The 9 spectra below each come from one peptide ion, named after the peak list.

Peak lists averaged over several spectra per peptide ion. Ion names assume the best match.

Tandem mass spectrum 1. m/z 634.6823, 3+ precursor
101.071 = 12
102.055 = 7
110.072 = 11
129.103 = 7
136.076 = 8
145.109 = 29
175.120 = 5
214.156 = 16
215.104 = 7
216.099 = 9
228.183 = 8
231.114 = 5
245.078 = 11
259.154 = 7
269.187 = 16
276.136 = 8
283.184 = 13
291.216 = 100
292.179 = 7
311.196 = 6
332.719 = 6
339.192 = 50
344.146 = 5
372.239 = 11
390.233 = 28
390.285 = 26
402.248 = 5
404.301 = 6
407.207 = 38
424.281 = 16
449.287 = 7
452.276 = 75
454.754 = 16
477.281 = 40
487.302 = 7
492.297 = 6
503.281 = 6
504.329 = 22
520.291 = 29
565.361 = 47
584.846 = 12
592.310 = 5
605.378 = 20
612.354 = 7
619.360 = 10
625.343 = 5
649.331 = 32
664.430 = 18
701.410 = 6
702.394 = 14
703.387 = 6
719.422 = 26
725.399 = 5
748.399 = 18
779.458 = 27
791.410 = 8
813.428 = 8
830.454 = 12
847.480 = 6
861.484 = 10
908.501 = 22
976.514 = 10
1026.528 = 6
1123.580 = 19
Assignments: 291.216 = y1 +K[+144.1021] | 390.285 = y2 +V | 504.329 = y3 +N | 605.378 = y4 +T | 719.422 = y5 +N | 847.480 = y6 +Q | 339.192 = b2 +[+144.1021]-GH | 452.276 = b3 +I | 565.361 = b4 +I | 283.184 = b4^2 | 664.430 = b5 +V | 332.719 = b5^2 | 779.458 = b6 +D | 390.233 = b6^2 | 908.501 = b7 +E | 454.754 = b7^2 | 487.302 = y3-NH3 | 701.410 = y5-H2O | 702.394 = y5-NH3 | 830.454 = y6-NH3 | 311.196 = a2 | 424.281 = a3 | 215.104 = int(VD) | 216.099 = int(NT) | 245.078 = int(DE) | 276.136 = int(FQ) | 344.146 = int(VDE) | 101.071 = imm. Q | 102.055 = imm. E | 110.072 = imm. H | 145.109 = tag ion | 703.387 = y5-NH3 13C
Shortlist:
#1 [+144.1021]-GHIIVDEFQNTNVK[+144.1021], 99%

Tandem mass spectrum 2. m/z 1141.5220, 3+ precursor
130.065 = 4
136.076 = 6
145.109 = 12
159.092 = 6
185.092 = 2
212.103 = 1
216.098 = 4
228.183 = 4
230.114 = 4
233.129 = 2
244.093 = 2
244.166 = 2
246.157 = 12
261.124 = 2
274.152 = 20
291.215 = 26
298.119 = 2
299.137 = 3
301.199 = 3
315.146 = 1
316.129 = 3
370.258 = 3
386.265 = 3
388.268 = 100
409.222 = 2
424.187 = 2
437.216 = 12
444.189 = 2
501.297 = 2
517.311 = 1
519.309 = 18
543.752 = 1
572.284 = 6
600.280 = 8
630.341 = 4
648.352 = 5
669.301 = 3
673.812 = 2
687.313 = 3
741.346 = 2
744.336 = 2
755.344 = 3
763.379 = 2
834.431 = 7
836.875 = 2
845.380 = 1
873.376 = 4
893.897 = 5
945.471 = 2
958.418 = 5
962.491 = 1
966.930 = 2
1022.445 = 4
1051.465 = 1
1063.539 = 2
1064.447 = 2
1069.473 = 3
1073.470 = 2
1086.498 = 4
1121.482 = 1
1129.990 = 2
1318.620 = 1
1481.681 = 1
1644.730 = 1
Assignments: 291.215 = y1 +K[+144.1021] | 388.268 = y2 +P | 519.309 = y3 +M | 648.352 = y4 +E | 834.431 = y5 +W | 962.491 = y6 +Q | 1063.539 = y7 +T | 274.152 = b1 +[+144.1021]-E | 437.216 = b2 +Y | 600.280 = b3 +Y | 687.313 = b4 +S | 744.336 = b5 +G | 873.376 = b6 +E | 1086.498 = b8 +GR | 543.752 = b8^2 | 673.812 = b10^2 +PY | 755.344 = b11^2 +Y | 836.875 = b12^2 +Y | 893.897 = b13^2 +N | 958.418 = b14^2 +E | 1022.445 = b15^2 +Q | 1129.990 = b17^2 +TN | 370.258 = y2-H2O | 501.297 = y3-H2O | 630.341 = y4-H2O | 945.471 = y6-NH3 | 669.301 = b4-H2O | 1069.473 = b8-NH3 | 1121.482 = b17-NH3^2 | 246.157 = a1 | 409.222 = a2 | 572.284 = a3 | 845.380 = a6 | 212.103 = int(QT-H2O) | 216.098 = int(TN) | 230.114 = int(QT) | 233.129 = int(PY-CO) | 244.093 = int(NE) | 261.124 = int(PY) | 298.119 = int(WE-H2O) | 315.146 = int(QW) | 316.129 = int(WE) | 424.187 = int(PYY) | 444.189 = int(QWE) | 136.076 = imm. Y | 159.092 = imm. W | 145.109 = tag ion
Shortlist:
#1 [+144.1021]-EYYSGEGRPYYYNEQTNTTQWEMPK[+144.1021], 99%

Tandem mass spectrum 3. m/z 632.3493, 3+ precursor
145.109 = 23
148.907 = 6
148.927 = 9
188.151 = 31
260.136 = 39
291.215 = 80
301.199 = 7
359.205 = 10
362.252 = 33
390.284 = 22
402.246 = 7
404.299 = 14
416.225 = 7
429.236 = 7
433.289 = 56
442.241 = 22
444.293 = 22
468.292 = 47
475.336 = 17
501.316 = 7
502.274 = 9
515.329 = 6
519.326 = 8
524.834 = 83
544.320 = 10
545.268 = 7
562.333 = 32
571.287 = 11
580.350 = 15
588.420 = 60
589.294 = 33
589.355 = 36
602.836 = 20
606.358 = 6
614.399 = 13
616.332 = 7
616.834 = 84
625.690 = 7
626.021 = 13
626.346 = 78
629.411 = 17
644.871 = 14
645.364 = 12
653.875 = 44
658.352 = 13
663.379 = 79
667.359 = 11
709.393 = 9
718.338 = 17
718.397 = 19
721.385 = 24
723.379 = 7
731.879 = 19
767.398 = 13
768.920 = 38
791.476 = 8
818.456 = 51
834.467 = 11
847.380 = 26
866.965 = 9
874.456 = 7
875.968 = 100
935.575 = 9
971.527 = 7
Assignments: 291.215 = y1 +K[+144.1021] | 362.252 = y2 +A | 433.289 = y3 +A | 562.333 = y4 +E | 663.379 = y5 +T | 935.575 = y6 +K[+144.1021] | 468.292 = y6^2 | 524.834 = y7^2 +L | 589.355 = y8^2 +E | 653.875 = y9^2 +E | 718.397 = y10^2 +E | 768.920 = y11^2 +T | 818.456 = y12^2 +V | 260.136 = b1 +[+144.1021]-D | 359.205 = b2 +V | 589.294 = b4 +TE | 718.338 = b5 +E | 847.380 = b6 +E | 616.834 = b8^2 +LK[+144.1021] | 667.359 = b9^2 +T | 731.879 = b10^2 +E | 767.398 = b11^2 +A | 544.320 = y4-H2O | 645.364 = y5-H2O | 580.350 = y8-H2O^2 | 644.871 = y9-H2O^2 | 709.393 = y10-H2O^2 | 442.241 = b3-H2O | 571.287 = b4-H2O | 658.352 = b9-H2O^2 | 626.346 = parent-H2O^3 | 515.329 = int(ELK[+144.1021]) | 145.109 = tag ion
Shortlist:
#1 [+144.1021]-DVTEEELK[+144.1021]TEAAK[+144.1021], 99%

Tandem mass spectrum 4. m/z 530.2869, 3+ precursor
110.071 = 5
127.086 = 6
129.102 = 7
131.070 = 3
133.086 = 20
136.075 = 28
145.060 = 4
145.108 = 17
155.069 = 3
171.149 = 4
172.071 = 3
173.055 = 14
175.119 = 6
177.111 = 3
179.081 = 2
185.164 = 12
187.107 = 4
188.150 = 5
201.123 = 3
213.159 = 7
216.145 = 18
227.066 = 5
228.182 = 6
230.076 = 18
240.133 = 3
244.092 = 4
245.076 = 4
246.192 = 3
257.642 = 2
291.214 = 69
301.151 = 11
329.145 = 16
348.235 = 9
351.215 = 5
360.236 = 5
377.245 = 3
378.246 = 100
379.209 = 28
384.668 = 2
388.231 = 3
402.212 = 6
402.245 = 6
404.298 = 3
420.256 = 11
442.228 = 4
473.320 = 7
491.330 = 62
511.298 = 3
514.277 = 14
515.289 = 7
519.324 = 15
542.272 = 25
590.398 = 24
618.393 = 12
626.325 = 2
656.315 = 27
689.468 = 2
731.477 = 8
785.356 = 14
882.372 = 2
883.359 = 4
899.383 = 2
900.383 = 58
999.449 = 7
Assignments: 291.214 = y1 +K[+144.1021] | 378.246 = y2 +S | 491.330 = y3 +L | 590.398 = y4 +V | 689.468 = y5 +V | 216.145 = b1 +[+144.1021]-A | 379.209 = b2 +Y | 542.272 = b3 +Y | 656.315 = b4 +N | 785.356 = b5 +E | 900.383 = b6 +D | 999.449 = b7 +V | 360.236 = y2-H2O | 473.320 = y3-H2O | 515.289 = y8-H2O^2 | 882.372 = b6-H2O | 883.359 = b6-NH3 | 188.150 = a1 | 351.215 = a2 | 514.277 = a3 | 185.164 = int(VL-CO) | 201.123 = int(LS) | 213.159 = int(VL) | 227.066 = int(ED-H2O) | 244.092 = int(NE) | 245.076 = int(ED) | 136.075 = imm. Y | 145.108 = tag ion
Shortlist:
#1 [+144.1021]-AYYNEDVVLSK[+144.1021], 99%

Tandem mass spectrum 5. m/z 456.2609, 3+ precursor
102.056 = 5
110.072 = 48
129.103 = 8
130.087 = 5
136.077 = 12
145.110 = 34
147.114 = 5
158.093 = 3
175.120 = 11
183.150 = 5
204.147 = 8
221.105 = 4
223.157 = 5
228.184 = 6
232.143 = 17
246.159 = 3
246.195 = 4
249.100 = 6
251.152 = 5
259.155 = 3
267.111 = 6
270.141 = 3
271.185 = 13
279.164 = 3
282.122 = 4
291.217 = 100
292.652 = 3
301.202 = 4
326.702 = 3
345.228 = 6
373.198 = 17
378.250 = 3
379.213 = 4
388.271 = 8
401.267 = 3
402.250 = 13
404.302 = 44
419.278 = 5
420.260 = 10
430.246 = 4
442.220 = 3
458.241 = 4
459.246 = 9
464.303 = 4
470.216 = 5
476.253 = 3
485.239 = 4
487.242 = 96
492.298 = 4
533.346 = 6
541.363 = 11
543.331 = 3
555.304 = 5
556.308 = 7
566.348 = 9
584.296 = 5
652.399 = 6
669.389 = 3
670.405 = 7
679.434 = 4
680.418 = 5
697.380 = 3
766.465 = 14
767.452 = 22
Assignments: 291.217 = y1 +K[+144.1021] | 404.302 = y2 +L | 541.363 = y3 +H | 271.185 = y3^2 | 670.405 = y4 +E | 259.155 = b2 +[+144.1021]-GG | 373.198 = b3 +N | 487.242 = b4 +N | 584.296 = b5 +P | 697.380 = b6 +L | 652.399 = y4-H2O | 326.702 = y4-H2O^2 | 766.465 = y5-NH3 | 470.216 = b4-NH3 | 459.246 = a4 | 556.308 = a5 | 669.389 = a6 | 223.157 = int(HL-CO) | 249.100 = int(EH-H2O) | 251.152 = int(HL) | 267.111 = int(EH) | 102.056 = imm. E | 110.072 = imm. H | 145.110 = tag ion
Shortlist:
#1 [+144.1021]-GGNNPLEHLK[+144.1021], 99%

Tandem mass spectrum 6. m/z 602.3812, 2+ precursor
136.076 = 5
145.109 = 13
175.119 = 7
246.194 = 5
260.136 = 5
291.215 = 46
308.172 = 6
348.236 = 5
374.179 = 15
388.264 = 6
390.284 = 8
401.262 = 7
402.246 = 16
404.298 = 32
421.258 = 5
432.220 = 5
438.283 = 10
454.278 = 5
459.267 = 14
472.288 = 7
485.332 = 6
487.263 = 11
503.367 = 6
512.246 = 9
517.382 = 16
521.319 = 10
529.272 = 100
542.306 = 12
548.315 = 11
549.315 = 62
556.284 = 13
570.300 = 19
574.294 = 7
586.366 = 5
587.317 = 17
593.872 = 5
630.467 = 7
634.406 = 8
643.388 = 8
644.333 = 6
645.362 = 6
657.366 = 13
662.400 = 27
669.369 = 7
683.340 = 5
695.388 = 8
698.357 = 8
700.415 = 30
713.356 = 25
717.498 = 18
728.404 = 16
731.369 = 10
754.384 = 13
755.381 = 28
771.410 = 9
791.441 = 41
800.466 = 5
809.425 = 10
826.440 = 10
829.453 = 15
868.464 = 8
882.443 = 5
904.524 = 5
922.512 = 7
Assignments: 291.215 = y1 +K[+144.1021] | 404.298 = y2 +L | 517.382 = y3 +L | 630.467 = y4 +L | 717.498 = y5 +S | 260.136 = b1 +[+144.1021]-D | 374.179 = b2 +N | 487.263 = b3 +L | 574.294 = b4 +S | 800.466 = b6 +LL | 556.284 = b4-H2O | 669.369 = b5-H2O | 459.267 = a3 | 593.872 = parent-NH3^2 | 145.109 = tag ion
Shortlist:
#1 [+144.1021]-DNLSLLLK[+144.1021], 99%

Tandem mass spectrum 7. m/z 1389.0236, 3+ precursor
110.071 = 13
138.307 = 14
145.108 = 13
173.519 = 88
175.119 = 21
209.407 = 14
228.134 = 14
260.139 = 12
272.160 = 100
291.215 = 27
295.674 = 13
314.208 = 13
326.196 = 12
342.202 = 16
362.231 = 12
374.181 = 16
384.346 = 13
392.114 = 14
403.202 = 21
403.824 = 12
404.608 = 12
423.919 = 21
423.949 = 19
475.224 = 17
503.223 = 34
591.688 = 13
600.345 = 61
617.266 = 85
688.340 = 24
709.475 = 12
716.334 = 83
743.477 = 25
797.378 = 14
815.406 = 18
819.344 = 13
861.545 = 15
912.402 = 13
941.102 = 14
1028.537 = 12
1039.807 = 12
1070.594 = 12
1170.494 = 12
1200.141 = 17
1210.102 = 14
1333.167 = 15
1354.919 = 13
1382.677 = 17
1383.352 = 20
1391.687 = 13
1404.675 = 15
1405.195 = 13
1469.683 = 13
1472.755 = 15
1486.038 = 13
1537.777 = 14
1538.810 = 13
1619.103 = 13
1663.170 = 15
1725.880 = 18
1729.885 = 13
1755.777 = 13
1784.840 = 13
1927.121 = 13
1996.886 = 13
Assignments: 175.119 = y1 +R | 600.345 = y5 | 1028.537 = y9 | 1472.755 = y13 | 1200.141 = y19^2 | 260.139 = b1 +[+144.1021]-D | 374.181 = b2 +N | 503.223 = b3 +E | 617.266 = b4 +N | 716.334 = b5 +V | 815.406 = b6 +V | 1404.675 = b21^2 | 797.378 = b6-H2O | 912.402 = b7-NH3 | 475.224 = a3 | 688.340 = a5 | 1383.352 = parent-NH3^3 | 110.071 = imm. H | 145.108 = tag ion | 1405.195 = b21^2 13C
Shortlist:
#1 [+144.1021]-DNENVVNEYSSELEK[+144.1021]HQLYIDETVNSNIPTNLR, 90%

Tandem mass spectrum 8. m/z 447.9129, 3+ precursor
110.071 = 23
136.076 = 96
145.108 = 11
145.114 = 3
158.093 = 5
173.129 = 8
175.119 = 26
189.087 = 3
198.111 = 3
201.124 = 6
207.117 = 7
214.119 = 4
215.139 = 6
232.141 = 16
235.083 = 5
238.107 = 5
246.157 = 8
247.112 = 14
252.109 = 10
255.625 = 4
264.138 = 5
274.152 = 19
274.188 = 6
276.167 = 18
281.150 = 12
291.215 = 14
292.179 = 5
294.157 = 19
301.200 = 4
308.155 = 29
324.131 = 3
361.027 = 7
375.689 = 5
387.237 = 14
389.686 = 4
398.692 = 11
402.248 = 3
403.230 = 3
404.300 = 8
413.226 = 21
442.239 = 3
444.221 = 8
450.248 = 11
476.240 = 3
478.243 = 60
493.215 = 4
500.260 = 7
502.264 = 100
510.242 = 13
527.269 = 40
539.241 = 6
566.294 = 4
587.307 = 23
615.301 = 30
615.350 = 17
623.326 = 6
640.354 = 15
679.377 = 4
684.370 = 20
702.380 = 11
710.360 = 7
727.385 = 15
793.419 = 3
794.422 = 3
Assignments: 175.119 = y1 +R | 276.167 = y2 +T | 413.226 = y3 +H | 207.117 = y3^2 | 527.269 = y4 +N | 264.138 = y4^2 | 640.354 = y5 +L | 727.385 = y6 +S | 274.152 = b1 +[+144.1021]-E | 387.237 = b2 +I | 502.264 = b3 +D | 615.350 = b4 +I | 702.380 = b5 +S | 158.093 = y1-NH3 | 198.111 = y3-H2O^2 | 510.242 = y4-NH3 | 255.625 = y4-NH3^2 | 623.326 = y5-NH3 | 710.360 = y6-NH3 | 684.370 = b5-H2O | 246.157 = a1 | 442.239 = parent-NH3^3 | 173.129 = int(IS-CO) | 201.124 = int(IS) | 252.109 = int(NH) | 110.071 = imm. H | 145.108 = tag ion
Shortlist:
#1 [+144.1021]-EIDISLNHTR, 99%

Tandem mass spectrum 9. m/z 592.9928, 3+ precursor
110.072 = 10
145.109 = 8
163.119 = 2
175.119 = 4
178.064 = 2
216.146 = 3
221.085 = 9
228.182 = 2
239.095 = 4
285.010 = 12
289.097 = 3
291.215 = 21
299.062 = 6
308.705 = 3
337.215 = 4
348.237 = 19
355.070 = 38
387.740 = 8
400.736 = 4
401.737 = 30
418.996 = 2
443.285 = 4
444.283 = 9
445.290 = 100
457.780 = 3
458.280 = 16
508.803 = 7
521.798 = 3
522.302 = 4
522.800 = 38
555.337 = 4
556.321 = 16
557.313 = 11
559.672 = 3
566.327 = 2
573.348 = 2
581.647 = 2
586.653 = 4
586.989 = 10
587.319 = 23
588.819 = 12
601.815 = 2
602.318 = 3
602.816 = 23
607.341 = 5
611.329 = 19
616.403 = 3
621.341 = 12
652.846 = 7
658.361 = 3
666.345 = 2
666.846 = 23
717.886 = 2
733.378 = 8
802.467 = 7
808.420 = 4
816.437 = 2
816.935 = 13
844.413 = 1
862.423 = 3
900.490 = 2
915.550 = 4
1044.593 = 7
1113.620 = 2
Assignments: 291.215 = y1 +K[+144.1021] | 348.237 = y2 +G | 445.290 = y3 +P | 573.348 = y4 +Q | 733.378 = y5 +C[+57.0215] | 862.423 = y6 +E | 216.146 = b1 +[+144.1021]-A | 616.403 = b3 +QK[+144.1021] | 308.705 = b3^2 | 337.215 = b4^2 +G | 802.467 = b5 +E | 401.737 = b5^2 | 915.550 = b6 +L | 458.280 = b6^2 | 1044.593 = b7 +E | 522.800 = b7^2 | 602.816 = b8^2 +C[+57.0215] | 666.846 = b9^2 +Q | 555.337 = y4-H2O | 556.321 = y4-NH3 | 844.413 = y6-H2O | 586.989 = parent-H2O^3 | 587.319 = parent-NH3^3 | 289.097 = int(C[+57.0215]Q) | 145.109 = tag ion
Shortlist:
#1 [+144.1021]-AQK[+144.1021]GELEC[+57.0215]QPGK[+144.1021], 99%

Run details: Biological source: Plasmodium falciparum. Fragmentation: HCD.